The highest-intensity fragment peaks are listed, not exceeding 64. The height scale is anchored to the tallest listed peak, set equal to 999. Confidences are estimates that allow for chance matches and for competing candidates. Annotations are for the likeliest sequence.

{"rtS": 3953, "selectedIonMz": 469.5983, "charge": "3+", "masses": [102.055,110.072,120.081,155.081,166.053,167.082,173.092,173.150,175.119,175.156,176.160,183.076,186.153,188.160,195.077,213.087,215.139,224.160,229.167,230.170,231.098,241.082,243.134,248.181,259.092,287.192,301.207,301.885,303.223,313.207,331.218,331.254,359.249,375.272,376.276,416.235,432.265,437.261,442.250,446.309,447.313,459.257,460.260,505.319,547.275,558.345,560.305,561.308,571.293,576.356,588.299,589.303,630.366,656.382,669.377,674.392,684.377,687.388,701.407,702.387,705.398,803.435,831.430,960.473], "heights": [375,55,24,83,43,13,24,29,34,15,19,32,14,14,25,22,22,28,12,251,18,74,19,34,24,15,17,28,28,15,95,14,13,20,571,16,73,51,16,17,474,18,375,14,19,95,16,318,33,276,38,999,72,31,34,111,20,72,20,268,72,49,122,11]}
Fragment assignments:
376.276,y1 +K[TMT6plex]
447.313,y2 +A
224.160,y2++
576.356,y3 +E
705.398,y4 +E
331.218,b1 +[TMT6plex]-T
460.260,b2 +E
589.303,b3 +E
702.387,b4 +L
831.430,b5 +E
960.473,b6 +E
359.249,y1-NH3
558.345,y3-H2O
687.388,y4-H2O
442.250,b2-H2O
571.293,b3-H2O
684.377,b4-H2O
303.223,a1
432.265,a2
561.308,a3
674.392,a4
803.435,a5
215.139,internal-EL-CO
231.098,internal-EE-CO
241.082,internal-EE-H2O
243.134,internal-EL
259.092,internal-EE
102.055,immonium E
230.170,intact tag
Possible sequences:
* [TMT6plex]-TEELEEAK[TMT6plex] 0.99
Formula: C55[13C]8H105N11[15N]2O22; Precursor mass error: +1.7 ppm; Bonds covered: 7 of 7; Measured neutral mass: 1405.773 Da

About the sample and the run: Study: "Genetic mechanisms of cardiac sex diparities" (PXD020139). The sample was sourced from Mus musculus. Experimental condition: material: heart; mixed conditions: sexes and strains or genotypes in one TMT set; fraction: 3. The protease used was trypsin. Mass spectrometer: Q Exactive HF. Fragmentation method: HCD.